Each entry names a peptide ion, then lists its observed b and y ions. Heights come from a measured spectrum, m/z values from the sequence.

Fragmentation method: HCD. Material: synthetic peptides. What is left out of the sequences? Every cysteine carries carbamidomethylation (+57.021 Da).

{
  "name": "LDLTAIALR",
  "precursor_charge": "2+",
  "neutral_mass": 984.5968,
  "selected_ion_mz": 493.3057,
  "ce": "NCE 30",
  "peakList": [[175.1190, 90, "y1"], [229.1183, 490, "b2"], [288.2030, 40, "y2"], [322.7081, 10, "y6^2"], [342.2024, 110, "b3"], [359.2401, 250, "y3"], [443.2500, 60, "b4"], [472.3242, 420, "y4"], [514.2871, 50, "b5"], [543.3613, 830, "y5"], [644.4090, 1000, "y6"], [757.4930, 580, "y7"], [872.5200, 440, "y8"]]
}

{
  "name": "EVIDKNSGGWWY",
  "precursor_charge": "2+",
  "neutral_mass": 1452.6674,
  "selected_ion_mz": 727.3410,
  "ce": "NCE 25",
  "peakList": [[182.0812, 260, "y1"], [229.1183, 510, "b2"], [342.2024, 70, "b3"], [368.1605, 900, "y2"], [457.2293, 40, "b4"], [543.7643, 100, "b10^2"], [554.2398, 40, "y3"], [585.3243, 30, "b5"], [611.2612, 20, "y4"], [613.2855, 180, "y10^2"], [636.8040, 200, "b11^2"], [668.2827, 20, "y5"], [699.3672, 60, "b6"], [755.3148, 30, "y6"], [786.3992, 60, "b7"], [843.4207, 50, "b8"], [869.3577, 30, "y7"], [900.4421, 130, "b9"], [997.4526, 110, "y8"], [1086.5215, 1000, "b10"], [1112.4796, 390, "y9"], [1225.5636, 430, "y10"], [1272.6007, 70, "b11"]]
}

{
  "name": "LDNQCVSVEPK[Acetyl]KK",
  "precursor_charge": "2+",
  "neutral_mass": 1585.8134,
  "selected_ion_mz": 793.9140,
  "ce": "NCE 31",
  "peakList": [[147.1128, 110, "y1"], [229.1183, 60, "b2"], [275.2078, 170, "y2"], [343.1612, 130, "b3"], [471.2198, 160, "b4"], [542.3661, 1000, "y4"], [631.2504, 110, "b5"], [671.4086, 230, "y5"], [679.8585, 250, "y11^2"], [737.3719, 100, "y12^2"], [770.4771, 170, "y6"], [857.5091, 940, "y7"], [956.5775, 420, "y8"], [1116.6082, 470, "y9"]]
}

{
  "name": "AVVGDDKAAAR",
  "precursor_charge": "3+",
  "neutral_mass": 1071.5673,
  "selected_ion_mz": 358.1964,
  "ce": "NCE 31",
  "peakList": [[171.1128, 230, "b2"], [175.1190, 150, "y1"], [246.1561, 60, "y2"], [258.6663, 120, "y5^2"], [316.1797, 370, "y6^2"], [317.1932, 270, "y3"], [373.6932, 160, "y7^2"], [388.2303, 790, "y4"], [402.2039, 1000, "y8^2"], [451.7382, 610, "y9^2"], [501.2724, 20, "y10^2"], [516.3253, 270, "y5"], [631.3522, 180, "y6"], [746.3792, 110, "y7"], [803.4006, 320, "y8"]]
}

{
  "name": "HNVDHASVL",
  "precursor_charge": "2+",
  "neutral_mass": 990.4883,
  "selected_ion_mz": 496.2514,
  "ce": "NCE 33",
  "peakList": [[132.1019, 38, "y1"], [231.1703, 75, "y2"], [252.1091, 100, "b2"], [302.1353, 788, "b5^2"], [337.6539, 538, "b6^2"], [351.1775, 25, "b3"], [381.1699, 1000, "b7^2"], [430.7041, 62, "b8^2"], [466.2045, 238, "b4"], [526.2984, 25, "y5"], [603.2634, 162, "b5"], [674.3005, 88, "b6"], [740.3937, 12, "y7"], [761.3325, 88, "b7"], [854.4366, 50, "y8"], [860.4009, 12, "b8"]]
}

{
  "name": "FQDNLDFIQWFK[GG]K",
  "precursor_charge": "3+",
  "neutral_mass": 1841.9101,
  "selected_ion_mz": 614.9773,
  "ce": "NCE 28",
  "peakList": [[147.1128, 110, "y1"], [276.1343, 200, "b2"], [361.7029, 70, "y4^2"], [389.2507, 200, "y2"], [391.1612, 50, "b3"], [425.7321, 120, "y5^2"], [482.2742, 60, "y6^2"], [505.2041, 60, "b4"], [536.3191, 510, "y3"], [555.8083, 50, "y7^2"], [613.3218, 20, "y8^2"], [618.2882, 100, "b5"], [669.8639, 20, "y9^2"], [722.3984, 1000, "y4"], [726.8853, 40, "y10^2"], [733.3151, 440, "b6"], [784.3988, 200, "y11^2"], [848.4281, 50, "y12^2"], [848.9095, 50, "b12^2"], [850.4570, 820, "y5"], [880.3835, 570, "b7"], [963.5411, 120, "y6"], [993.4677, 110, "b8"], [1110.6095, 60, "y7"], [1121.5262, 90, "b9"], [1225.6365, 40, "y8"]]
}

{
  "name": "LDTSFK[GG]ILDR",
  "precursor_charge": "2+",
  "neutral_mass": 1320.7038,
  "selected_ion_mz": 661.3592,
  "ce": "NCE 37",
  "peakList": [[175.1190, 750, "y1"], [229.1183, 560, "b2"], [290.1459, 320, "y2"], [330.1660, 90, "b3"], [379.7296, 90, "y5^2"], [403.2299, 560, "y3"], [453.2638, 150, "y6^2"], [496.7798, 30, "y7^2"], [516.3140, 990, "y4"], [758.4519, 1000, "y5"], [905.5203, 820, "y6"], [992.5524, 810, "y7"], [1093.6000, 540, "y8"], [1208.6270, 380, "y9"]]
}

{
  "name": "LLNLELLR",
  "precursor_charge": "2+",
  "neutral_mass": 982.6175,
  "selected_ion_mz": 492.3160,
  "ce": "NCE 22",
  "peakList": [[175.1190, 40, "y1"], [227.1754, 490, "b2"], [288.2030, 40, "y2"], [341.2183, 180, "b3"], [379.2320, 80, "y6^2"], [401.2871, 90, "y3"], [435.7740, 70, "y7^2"], [454.3024, 50, "b4"], [530.3297, 240, "y4"], [583.3450, 20, "b5"], [643.4138, 190, "y5"], [696.4291, 20, "b6"], [757.4567, 1000, "y6"], [870.5407, 90, "y7"]]
}